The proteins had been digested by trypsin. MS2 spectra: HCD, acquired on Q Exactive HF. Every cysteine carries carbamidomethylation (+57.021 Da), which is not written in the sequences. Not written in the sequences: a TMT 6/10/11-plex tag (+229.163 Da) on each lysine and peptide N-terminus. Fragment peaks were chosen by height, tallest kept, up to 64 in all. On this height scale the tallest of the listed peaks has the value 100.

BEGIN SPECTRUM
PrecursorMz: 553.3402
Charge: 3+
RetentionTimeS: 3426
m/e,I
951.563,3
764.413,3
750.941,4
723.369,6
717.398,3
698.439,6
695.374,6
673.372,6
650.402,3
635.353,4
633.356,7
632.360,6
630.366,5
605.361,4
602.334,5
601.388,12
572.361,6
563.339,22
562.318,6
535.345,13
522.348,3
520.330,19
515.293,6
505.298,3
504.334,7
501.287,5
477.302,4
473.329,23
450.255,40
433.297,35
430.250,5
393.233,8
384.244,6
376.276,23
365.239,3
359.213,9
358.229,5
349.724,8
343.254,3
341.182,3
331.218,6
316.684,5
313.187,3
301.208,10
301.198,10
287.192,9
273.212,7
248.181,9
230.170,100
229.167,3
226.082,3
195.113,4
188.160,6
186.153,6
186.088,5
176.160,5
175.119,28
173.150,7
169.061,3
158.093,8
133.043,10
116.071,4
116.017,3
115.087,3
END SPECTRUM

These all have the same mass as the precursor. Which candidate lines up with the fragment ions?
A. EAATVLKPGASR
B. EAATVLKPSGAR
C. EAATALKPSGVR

Answer: C, EAATALKPSGVR. Matched b and y ion counts: 6 for A, 6 for B and 9 for C.

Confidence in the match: very strong
Peaks accounted for: y1 at 175.119 | y5 at 515.293 | y11 2+ at 650.402 | b1 at 359.213 | b2 at 430.250 | b3 at 501.287 | b4 at 602.334 | b5 at 673.372 | b7 2+ at 572.361 | y1-NH3 at 158.093 | y8-NH3 2+ at 520.330 | a1 at 331.218 | tag ion at 230.170
Probable co-eluting peptide: GPPPGEPPPPAGK (3+, m/z 552.66): y1 at 376.276 | b2 at 384.244 | y2 at 433.297 | y3 at 504.334 | y4 at 601.388 | y5 at 698.439 | b6 at 764.413